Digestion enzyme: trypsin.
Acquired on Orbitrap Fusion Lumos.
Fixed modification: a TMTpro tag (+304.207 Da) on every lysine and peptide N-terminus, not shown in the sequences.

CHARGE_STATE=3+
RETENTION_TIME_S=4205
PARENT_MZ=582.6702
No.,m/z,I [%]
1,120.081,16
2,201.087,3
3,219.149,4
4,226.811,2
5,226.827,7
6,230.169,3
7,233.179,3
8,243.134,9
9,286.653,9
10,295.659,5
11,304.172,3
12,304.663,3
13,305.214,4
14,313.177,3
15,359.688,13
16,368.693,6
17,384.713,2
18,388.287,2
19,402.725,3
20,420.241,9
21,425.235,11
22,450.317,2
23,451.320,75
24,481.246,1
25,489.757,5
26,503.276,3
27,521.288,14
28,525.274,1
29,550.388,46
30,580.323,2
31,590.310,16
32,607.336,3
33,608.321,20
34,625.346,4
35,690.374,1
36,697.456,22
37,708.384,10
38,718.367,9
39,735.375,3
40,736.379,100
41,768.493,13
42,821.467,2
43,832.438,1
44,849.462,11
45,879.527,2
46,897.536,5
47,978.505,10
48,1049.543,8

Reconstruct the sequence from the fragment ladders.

The neutral mass calculated from the precursor m/z 582.6702 and charge 3+ is 1744.989 Da.

The y ions, taken from the C-terminus, build up from water plus a proton (19.018):
y1 451.320: +432.302 = K(+304.21)
y2 550.388: +99.068 = V
y3 697.456: +147.068 = F
y4 768.493: +71.037 = A
y5 897.536: +129.043 = E
MH+ - last y ion: 848.46 = an unresolved gap

b series, N-terminal residue first, counted from a proton (1.007):
b1 420.241: +419.234 = D with the terminal +304.21
b2 521.288: +101.047 = T
b3 608.321: +87.033 = S
b4 736.379: +128.058 = Q
b5 849.462: +113.083 = L/I
b6 978.505: +129.043 = E
b7 1049.543: +71.038 = A
From the final b ion to the whole peptide (MH+ minus water): 678.44 = an unresolved gap

The peptide that matches is DTSQIEAFVK, with a calculated mass of 1744.986 Da. The steps do not tell L from I, so the letters chosen there are not shown by the ladders.

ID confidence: 99%
What each peak is: b4 = 736.379, y1 = 451.320, y2 = 550.388, y3 = 697.456, b3 = 608.321, b3-H2O = 590.310, immonium F = 120.081, b2 = 521.288, y4 = 768.493, b5 = 849.462, a4 = 708.384, b6 = 978.505, b4-H2O = 718.367, b1 = 420.241, IE internal = 243.134, b7 = 1049.543, y5 = 897.536, cleaved tag = 305.214, b2-H2O = 503.276, EA internal = 201.087, a3 = 580.323, a5 = 821.467, y5-H2O = 879.527, b5-NH3 = 832.438